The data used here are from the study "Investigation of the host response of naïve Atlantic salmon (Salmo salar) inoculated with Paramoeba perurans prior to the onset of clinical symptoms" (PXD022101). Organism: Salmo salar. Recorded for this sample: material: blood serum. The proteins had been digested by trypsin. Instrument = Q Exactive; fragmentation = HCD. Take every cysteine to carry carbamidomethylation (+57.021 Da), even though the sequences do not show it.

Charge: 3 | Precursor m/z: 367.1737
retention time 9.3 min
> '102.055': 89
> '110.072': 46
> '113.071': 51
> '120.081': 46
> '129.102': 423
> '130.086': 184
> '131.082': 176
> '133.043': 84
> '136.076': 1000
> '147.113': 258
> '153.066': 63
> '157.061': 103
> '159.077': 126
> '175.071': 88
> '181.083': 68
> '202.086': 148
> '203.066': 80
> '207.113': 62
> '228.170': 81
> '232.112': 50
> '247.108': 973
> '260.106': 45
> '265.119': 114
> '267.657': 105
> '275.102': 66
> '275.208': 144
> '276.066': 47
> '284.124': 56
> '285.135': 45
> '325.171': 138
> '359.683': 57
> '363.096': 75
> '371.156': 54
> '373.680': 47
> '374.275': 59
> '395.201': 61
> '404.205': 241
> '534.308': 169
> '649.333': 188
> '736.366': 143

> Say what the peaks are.
147.113	y1 +K
275.208	y2 +K
374.275	y3 +V
534.308	y4 +C
267.657	y4²⁺
649.333	y5 +D
325.171	y5²⁺
736.366	y6 +S
404.205	y7²⁺ +A
129.102	y1-H2O
130.086	y1-NH3
359.683	y6-H2O²⁺
395.201	y7-H2O²⁺
275.102	b2-H2O
102.055	a1
265.119	a2
131.082	int. AS-CO
159.077	int. AS
175.071	int. SD-CO
203.066	int. SD
228.170	int. VK
232.112	int. CV-CO
260.106	int. CV
276.066	int. DC
363.096	int. SDC
133.043	C(cam) immonium
136.076	Y immonium

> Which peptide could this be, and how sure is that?
EYASDCVKK
ID confidence: secure

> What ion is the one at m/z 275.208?
m/z 275.208 is identified as y2, representing the last 2 residues (KK), charge 1+.